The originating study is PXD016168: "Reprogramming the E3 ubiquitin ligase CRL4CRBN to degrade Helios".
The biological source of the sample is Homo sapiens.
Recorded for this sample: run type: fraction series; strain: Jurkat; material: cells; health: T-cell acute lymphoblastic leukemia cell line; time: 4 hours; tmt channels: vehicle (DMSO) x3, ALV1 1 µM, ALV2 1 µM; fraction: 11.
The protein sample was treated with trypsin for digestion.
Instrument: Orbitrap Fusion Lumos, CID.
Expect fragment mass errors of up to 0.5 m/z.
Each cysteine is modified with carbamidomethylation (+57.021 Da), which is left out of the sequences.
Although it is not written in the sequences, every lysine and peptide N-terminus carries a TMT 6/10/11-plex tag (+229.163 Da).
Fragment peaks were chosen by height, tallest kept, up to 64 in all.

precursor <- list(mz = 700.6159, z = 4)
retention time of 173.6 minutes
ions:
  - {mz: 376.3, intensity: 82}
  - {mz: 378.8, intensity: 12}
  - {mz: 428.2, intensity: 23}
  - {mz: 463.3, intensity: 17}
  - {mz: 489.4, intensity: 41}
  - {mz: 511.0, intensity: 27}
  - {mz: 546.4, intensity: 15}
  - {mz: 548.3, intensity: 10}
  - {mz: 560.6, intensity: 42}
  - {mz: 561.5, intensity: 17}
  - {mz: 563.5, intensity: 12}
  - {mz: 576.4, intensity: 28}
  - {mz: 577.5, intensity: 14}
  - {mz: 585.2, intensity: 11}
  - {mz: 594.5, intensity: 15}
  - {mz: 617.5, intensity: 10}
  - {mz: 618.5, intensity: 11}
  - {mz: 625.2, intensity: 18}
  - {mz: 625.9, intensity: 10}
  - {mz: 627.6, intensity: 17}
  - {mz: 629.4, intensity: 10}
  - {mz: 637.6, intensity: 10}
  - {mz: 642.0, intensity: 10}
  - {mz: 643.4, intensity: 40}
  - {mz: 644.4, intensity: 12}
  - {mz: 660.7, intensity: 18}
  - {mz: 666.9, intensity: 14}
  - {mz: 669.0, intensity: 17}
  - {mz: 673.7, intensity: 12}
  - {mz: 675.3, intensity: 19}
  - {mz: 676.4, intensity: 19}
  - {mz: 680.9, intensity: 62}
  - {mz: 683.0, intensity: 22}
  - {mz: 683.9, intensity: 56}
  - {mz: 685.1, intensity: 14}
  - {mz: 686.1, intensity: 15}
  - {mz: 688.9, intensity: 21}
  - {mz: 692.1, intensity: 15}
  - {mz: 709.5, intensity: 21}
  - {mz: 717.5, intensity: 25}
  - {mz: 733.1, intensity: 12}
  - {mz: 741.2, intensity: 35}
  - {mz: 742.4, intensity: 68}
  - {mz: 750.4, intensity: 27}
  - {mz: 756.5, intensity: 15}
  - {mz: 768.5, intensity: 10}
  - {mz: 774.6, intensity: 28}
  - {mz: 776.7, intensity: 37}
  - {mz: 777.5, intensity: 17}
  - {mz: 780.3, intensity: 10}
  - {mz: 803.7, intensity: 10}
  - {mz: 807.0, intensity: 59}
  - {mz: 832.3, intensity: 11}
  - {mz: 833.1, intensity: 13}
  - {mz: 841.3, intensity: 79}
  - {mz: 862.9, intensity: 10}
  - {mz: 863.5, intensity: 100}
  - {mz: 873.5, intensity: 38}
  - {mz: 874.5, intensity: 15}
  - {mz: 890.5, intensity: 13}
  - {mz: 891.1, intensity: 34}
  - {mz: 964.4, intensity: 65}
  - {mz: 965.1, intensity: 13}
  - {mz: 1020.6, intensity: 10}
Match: NTDLTVFVEANIQHGQQVLCQR 99%
Chemical formula: C117[13C]4H196N35[15N]O38S | Precursor error: +0.3 ppm | Matched intensity: 37% | Bonds covered: 11 of 21 | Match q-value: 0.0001 | Protein's organism: Homo sapiens | Order taken from the database: N1-T5, Q13-Q16, Q17-V18, C20-R22
Matched peaks: y3 at 463.3; b3 or b8^2+ at 560.6; y4 at 576.4; y4 13C at 577.5; y10^2+ at 627.6; y16^3+ at 643.4; y11^2+ at 683.9; b11^2+ at 717.5; y12^2+ at 741.2; b5-18 at 756.5; b5 at 774.6; y13^2+ at 776.7; y6 at 803.7; y14^2+ at 841.3; b6 at 873.5; b6 13C at 874.5; y15^2+ at 890.5; y16^2+ at 964.4; b7 at 1020.6